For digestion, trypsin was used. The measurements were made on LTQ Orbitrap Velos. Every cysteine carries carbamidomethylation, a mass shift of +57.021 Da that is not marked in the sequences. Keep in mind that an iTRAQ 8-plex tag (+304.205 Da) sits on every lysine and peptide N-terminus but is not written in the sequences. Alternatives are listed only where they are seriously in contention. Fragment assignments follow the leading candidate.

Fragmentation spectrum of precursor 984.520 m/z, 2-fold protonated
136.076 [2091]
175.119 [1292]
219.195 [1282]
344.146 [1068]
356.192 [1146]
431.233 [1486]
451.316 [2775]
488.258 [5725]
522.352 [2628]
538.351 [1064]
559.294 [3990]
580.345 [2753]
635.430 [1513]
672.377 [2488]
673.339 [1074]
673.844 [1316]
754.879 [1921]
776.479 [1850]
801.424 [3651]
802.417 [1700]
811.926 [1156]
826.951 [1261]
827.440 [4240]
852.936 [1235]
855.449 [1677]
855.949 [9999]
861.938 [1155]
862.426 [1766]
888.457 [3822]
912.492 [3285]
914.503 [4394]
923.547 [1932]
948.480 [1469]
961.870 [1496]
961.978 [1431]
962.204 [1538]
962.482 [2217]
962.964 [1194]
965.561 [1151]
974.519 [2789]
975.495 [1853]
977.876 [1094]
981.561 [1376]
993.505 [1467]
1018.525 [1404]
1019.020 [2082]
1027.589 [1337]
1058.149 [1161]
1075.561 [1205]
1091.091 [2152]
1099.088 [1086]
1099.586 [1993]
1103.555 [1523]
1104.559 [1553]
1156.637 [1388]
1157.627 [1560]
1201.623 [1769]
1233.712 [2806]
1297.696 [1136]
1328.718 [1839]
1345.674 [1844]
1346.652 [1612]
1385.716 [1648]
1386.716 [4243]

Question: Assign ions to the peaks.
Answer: 175.119: y1 +R; 431.233: y4 +NAA; 488.258: y5 +G; 559.294: y6 +A; 672.377: y7 +L; 801.424: y8 +E; 914.503: y9 +L; 1027.589: y10 +I; 1156.637: y11 +E; 356.192: int LAGN; 136.076: imm(Y)

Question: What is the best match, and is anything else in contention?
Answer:
- YLCAEILELAGNAAR (confident, 99%)

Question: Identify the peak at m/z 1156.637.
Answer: The peak at m/z 1156.637 is assigned to y11, which represents the last 11 residues (EILELAGNAAR), charge 1+.